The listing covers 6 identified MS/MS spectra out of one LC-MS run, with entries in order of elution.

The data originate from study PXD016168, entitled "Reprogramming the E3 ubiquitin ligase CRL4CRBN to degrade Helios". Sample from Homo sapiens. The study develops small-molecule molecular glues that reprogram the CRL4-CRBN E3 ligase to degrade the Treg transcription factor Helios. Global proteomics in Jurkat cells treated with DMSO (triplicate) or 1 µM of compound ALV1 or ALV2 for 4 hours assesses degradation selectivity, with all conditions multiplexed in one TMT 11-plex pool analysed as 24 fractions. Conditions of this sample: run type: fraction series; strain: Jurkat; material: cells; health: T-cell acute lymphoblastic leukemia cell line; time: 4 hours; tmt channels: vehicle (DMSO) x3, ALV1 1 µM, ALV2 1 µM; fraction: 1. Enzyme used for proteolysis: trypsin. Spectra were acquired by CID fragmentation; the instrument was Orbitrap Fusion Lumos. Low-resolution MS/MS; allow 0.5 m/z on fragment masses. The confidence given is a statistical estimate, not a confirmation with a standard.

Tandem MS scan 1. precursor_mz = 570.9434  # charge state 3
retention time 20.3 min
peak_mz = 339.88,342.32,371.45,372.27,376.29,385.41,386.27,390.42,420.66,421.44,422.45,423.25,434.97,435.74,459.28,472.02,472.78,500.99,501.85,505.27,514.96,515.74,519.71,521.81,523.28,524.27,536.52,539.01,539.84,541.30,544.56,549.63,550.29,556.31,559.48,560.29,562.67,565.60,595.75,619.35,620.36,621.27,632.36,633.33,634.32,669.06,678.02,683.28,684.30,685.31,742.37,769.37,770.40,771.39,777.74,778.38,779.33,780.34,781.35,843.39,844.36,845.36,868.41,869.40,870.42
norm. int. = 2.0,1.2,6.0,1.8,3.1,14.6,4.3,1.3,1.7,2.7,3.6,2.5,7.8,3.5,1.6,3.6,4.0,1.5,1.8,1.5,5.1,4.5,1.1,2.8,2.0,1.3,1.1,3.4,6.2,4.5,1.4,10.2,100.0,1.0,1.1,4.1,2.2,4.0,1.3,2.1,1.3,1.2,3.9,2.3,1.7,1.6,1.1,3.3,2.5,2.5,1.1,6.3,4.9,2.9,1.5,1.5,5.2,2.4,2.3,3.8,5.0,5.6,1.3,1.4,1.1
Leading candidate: [TMT6plex]-ELC[Carbamidomethyl]HVC[Carbamidomethyl]C[Carbamidomethyl]M[Oxidation]K[TMT6plex]
Conf.: 0.98
Mods: a TMT 6/10/11-plex tag on the N-terminus, carbamidomethylation on C3, carbamidomethylation on C6, carbamidomethylation on C7, oxidation on M8 and a TMT 6/10/11-plex tag on K9
Elemental formula: C64[13C]8H121N17[15N]2O20S4
Calculated monoisotopic mass: 1709.8127 Da
Fragment assignments: 376.29 y1, 385.41 b4^2+, 632.36 b3, 683.28 y3, 769.37 b4, 843.39 y4

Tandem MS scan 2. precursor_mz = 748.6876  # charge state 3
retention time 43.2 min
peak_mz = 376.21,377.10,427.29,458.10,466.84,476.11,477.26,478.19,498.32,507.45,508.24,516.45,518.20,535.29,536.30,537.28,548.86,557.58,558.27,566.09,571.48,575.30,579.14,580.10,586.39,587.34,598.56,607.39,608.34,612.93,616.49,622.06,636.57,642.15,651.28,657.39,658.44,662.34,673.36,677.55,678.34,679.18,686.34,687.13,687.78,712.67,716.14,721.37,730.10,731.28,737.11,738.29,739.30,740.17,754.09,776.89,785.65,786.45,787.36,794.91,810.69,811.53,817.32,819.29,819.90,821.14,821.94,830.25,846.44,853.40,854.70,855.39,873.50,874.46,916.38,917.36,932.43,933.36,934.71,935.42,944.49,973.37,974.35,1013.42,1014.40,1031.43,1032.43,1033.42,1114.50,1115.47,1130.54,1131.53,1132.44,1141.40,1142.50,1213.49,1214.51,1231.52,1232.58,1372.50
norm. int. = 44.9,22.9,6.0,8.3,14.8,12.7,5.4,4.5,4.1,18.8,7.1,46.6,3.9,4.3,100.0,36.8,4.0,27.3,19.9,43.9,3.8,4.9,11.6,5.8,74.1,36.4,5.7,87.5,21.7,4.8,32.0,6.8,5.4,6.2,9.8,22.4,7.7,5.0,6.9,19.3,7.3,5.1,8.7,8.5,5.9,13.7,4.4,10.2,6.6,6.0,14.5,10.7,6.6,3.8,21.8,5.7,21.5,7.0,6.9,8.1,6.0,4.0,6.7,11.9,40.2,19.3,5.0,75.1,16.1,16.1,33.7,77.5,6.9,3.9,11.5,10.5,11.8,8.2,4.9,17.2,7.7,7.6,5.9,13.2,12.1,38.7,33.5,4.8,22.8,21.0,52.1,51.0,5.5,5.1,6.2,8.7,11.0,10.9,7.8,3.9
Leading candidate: [TMT6plex]-GSSNNQDVVTC[Carbamidomethyl]DMAC[Carbamidomethyl]K[TMT6plex]
Conf.: 0.99
Mods: a TMT 6/10/11-plex tag on the N-terminus, carbamidomethylation on C11, carbamidomethylation on C15 and a TMT 6/10/11-plex tag on K16
Elemental formula: C83[13C]8H152N24[15N]2O33S3
Calculated monoisotopic mass: 2243.0386 Da
Fragment assignments: 376.21 y1, 427.29 y5^2+, 466.84 b7^2+, 507.45 y6^2+ or b8-18^2+, 516.45 b8^2+, 536.30 y2, 537.28 y2 iso1, 558.27 b4-17, 566.09 b9^2+, 575.30 b4, 607.39 y3 or y8^2+, 616.49 b10^2+, 721.37 y4-17, 754.09 b12^2+, 817.32 b6, 819.29 b13^2+, 853.40 y5, 854.70 b14^2+, 932.43 b7, 933.36 b7 iso1, 1013.42 y6, 1031.43 b8, 1114.50 y7, 1130.54 b9, 1213.49 y8, 1231.52 b10, 1232.58 b10 iso1

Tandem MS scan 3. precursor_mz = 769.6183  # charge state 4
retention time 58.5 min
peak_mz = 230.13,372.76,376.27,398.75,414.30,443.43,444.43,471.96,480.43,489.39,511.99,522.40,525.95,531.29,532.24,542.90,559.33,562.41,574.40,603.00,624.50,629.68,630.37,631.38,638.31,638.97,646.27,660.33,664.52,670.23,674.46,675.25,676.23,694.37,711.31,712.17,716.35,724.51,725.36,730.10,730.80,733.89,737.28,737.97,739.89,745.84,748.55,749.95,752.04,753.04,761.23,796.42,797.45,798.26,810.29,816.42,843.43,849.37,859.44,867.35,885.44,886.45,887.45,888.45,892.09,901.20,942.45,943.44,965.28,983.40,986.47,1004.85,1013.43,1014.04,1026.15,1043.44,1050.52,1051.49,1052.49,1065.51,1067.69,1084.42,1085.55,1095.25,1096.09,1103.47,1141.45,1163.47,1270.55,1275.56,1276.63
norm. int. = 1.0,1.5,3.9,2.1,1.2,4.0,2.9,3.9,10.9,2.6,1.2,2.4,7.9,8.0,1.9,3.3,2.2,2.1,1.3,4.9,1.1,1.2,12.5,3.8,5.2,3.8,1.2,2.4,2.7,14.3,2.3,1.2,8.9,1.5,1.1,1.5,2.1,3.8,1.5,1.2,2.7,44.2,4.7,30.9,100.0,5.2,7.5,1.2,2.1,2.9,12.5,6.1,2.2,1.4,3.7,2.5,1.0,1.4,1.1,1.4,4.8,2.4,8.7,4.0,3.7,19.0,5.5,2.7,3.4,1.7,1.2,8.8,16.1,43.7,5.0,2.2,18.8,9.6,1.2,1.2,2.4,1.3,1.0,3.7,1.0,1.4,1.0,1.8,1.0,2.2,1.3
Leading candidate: [TMT6plex]-VTEAPC[Carbamidomethyl]YPGAPSTEASGQTGPQEPTSAR
Conf.: 0.90
Mods: a TMT 6/10/11-plex tag on the N-terminus and carbamidomethylation on C6
Elemental formula: C126[13C]4H204N35[15N]O48S
Calculated monoisotopic mass: 3074.4454 Da
Fragment assignments: 522.40 y10^2+, 559.33 b3, 630.37 b4, 631.38 b4 iso1, 660.33 y6, 885.44 y8, 886.45 y8 iso1, 887.45 b6, 888.45 b6 iso1, 901.20 y18^2+, 942.45 y9, 943.44 y9 iso1, 1004.85 y21-18^2+ or y21-17^2+, 1013.43 y21^2+, 1043.44 y10, 1050.52 b7, 1051.49 b7 iso1, 1067.69 b19^2+, 1095.25 y22^2+, 1275.56 b10, 1276.63 b10 iso1

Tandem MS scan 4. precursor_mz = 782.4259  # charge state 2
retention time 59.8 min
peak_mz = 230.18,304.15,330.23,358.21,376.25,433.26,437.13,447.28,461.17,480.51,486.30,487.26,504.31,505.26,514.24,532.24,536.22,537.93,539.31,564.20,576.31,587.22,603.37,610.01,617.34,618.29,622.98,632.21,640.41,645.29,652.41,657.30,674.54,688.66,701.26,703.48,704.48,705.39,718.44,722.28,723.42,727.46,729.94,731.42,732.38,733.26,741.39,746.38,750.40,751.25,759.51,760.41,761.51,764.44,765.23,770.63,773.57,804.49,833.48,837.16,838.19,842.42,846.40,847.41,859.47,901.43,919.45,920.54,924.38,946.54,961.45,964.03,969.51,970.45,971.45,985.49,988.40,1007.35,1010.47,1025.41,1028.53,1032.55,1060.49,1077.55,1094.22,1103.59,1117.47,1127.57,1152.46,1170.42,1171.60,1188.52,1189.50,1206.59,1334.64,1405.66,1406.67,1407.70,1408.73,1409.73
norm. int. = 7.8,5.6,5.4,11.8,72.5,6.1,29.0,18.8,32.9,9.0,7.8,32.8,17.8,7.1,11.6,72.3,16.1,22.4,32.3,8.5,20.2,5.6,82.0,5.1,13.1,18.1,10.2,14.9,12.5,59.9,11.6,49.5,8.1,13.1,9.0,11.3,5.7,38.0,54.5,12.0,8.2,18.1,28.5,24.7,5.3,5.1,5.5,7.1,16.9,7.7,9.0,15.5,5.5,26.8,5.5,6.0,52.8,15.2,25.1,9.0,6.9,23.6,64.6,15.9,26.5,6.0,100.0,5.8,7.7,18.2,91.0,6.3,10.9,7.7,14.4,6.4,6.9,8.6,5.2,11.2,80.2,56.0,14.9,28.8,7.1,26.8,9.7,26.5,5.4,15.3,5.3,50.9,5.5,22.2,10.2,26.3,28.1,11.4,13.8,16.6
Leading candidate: [TMT6plex]-QEMLDDVQK[TMT6plex]
Conf.: 0.99
Mods: a TMT 6/10/11-plex tag on the N-terminus and a TMT 6/10/11-plex tag on K9
Elemental formula: C61[13C]8H116N14[15N]2O22S
Calculated monoisotopic mass: 1562.8380 Da
Fragment assignments: 330.23 a1, 358.21 b1, 376.25 y1, 486.30 y2-18, 487.26 b2, 504.31 y2, 505.26 y2 iso1, 539.31 y7^2+, 603.37 y3, 618.29 b3, 718.44 y4, 731.42 b4, 732.38 b4 iso1, 773.57 prec-18^2+, 833.48 y5, 846.40 b5, 847.41 b5 iso1, 946.54 y6, 961.45 b6, 1060.49 b7, 1077.55 y7, 1188.52 b8, 1206.59 y8

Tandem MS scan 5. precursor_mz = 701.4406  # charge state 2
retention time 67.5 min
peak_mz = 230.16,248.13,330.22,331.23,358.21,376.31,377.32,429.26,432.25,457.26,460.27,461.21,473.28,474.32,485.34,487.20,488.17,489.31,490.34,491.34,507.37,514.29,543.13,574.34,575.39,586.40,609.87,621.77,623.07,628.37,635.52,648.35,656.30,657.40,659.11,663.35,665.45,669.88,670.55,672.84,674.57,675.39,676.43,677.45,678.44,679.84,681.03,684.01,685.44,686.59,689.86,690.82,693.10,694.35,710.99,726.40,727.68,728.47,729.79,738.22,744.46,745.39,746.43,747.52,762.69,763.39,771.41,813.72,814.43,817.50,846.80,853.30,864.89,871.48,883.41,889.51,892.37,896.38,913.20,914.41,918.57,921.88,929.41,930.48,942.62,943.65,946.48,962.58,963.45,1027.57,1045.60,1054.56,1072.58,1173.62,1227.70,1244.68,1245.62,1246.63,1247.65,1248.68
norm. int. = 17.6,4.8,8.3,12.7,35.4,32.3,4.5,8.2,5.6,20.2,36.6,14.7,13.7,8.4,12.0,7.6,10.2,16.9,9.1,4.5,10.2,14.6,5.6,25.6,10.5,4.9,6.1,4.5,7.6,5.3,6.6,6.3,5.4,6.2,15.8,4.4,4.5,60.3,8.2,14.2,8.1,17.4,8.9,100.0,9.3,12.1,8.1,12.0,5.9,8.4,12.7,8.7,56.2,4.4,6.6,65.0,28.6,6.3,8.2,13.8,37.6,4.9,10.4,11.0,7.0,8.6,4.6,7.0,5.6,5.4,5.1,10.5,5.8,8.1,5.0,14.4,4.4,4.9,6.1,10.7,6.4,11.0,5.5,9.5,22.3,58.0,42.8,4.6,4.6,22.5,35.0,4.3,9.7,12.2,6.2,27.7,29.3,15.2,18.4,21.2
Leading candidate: [TMT6plex]-TEPVGTVLK[TMT6plex]
Conf.: 0.90
Mods: a TMT 6/10/11-plex tag on the N-terminus and a TMT 6/10/11-plex tag on K9
Elemental formula: C58[13C]8H114N12[15N]2O18
Calculated monoisotopic mass: 1400.8645 Da
Fragment assignments: 331.23 b1, 358.21 y1-18, 376.31 y1, 377.32 y1 iso1, 432.25 a2, 460.27 b2, 461.21 b2 iso1, 489.31 y2, 628.37 a4, 656.30 b4, 685.44 a5, 746.43 y5, 814.43 b6, 942.62 y7, 1054.56 y8-17

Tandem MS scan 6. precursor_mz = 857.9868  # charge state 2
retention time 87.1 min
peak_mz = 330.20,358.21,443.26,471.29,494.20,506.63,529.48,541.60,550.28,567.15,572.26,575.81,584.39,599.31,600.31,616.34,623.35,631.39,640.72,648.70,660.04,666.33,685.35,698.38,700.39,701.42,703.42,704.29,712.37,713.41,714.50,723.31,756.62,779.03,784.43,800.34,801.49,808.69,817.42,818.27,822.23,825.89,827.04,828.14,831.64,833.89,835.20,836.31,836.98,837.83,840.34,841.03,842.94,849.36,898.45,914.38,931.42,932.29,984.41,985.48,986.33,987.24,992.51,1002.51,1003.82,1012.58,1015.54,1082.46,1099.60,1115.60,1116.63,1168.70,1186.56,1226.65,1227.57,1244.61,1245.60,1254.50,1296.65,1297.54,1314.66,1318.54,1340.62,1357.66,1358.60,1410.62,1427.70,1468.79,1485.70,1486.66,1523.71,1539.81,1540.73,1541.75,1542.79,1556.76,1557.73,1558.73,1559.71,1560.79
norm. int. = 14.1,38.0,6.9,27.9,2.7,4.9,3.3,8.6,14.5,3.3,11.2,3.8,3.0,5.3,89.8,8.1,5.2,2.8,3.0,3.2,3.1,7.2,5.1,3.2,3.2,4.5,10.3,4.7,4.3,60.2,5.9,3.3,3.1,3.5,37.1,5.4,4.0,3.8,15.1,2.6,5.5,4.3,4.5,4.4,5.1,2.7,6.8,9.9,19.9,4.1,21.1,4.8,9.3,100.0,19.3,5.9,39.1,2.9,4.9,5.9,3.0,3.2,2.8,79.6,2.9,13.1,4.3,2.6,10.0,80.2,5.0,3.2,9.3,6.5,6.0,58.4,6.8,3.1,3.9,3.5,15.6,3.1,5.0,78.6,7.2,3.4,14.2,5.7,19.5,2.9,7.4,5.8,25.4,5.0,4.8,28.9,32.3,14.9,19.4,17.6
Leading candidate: [TMT6plex]-QLEIANNSSQILR
Conf.: 0.99
Mods: a TMT 6/10/11-plex tag on the N-terminus
Elemental formula: C70[13C]4H128N21[15N]O24
Calculated monoisotopic mass: 1713.9576 Da
Fragment assignments: 330.20 a1, 358.21 b1, 443.26 a2, 471.29 b2, 572.26 a3, 599.31 y5-17, 600.31 b3, 616.34 y5, 703.42 y6, 704.29 y6 iso1, 713.41 b4, 714.50 b4 iso1, 784.43 b5, 800.34 y7-17, 817.42 y7, 818.27 y7 iso1, 849.36 prec-18^2+, 898.45 b6, 914.38 y8-17, 931.42 y8, 932.29 y8 iso1, 985.48 y9-17, 986.33 y9-17 iso1, 1002.51 y9, 1012.58 b7, 1082.46 b8-17, 1099.60 b8, 1115.60 y10, 1116.63 y10 iso1, 1186.56 b9, 1226.65 y11-18, 1244.61 y11, 1245.60 y11 iso1, 1296.65 b10-18, 1314.66 b10, 1357.66 y12, 1358.60 y12 iso1, 1410.62 b11-17, 1427.70 b11, 1523.71 b12-17, 1540.73 b12, 1541.75 b12 iso1